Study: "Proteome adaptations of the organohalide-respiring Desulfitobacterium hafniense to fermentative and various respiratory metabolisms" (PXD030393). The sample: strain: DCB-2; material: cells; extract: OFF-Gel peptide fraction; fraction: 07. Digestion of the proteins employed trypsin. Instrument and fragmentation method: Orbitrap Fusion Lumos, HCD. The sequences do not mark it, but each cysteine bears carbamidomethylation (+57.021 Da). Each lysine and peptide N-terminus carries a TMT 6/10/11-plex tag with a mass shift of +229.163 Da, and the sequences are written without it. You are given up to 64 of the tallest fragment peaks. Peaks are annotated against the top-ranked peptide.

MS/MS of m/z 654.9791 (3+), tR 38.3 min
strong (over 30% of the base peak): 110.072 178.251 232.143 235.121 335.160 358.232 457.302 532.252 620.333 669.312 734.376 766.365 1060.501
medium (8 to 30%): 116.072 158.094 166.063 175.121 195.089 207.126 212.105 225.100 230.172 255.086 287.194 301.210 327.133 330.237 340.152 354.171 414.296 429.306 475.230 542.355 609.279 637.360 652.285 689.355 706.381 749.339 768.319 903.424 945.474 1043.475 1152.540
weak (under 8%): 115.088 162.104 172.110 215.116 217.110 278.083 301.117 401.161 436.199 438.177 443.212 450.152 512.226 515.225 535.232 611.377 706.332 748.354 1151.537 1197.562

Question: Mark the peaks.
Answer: 110.072 imm. H; 158.094 y1-NH3; 175.121 y1; 195.089 internal-HG; 207.126 internal-HP-CO; 212.105 internal-NP; 215.116 y2-NH3; 230.172 tag ion; 232.143 y2; 235.121 internal-HP; 278.083 internal-M(diox)N; 287.194 b1; 301.117 internal-GGGE; 327.133 internal-PND; 330.237 a2; 335.160 y7++; 358.232 b2; 429.306 a3; 443.212 y9-H2O++; 457.302 b3; 475.230 y5; 515.225 y6-NH3; 532.252 y6; 535.232 internal-PHGGGE; 620.333 b4; 652.285 y7-NH3; 669.312 y7; 706.381 a5; 734.376 b5; 748.354 y8-H2O; 749.339 y8-NH3; 766.365 y8; 903.424 y9; 945.474 b7; 1043.475 b8-NH3; 1060.501 b8; 1197.562 b9

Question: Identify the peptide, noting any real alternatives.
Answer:
  GAVM(diox)NPNDHPHGGGEGR [0.90]

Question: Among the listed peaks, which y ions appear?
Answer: y1, y2, y5, y6, y7, y8 and y9.

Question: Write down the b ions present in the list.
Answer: b1, b2, b3, b4, b5, b7, b8 and b9.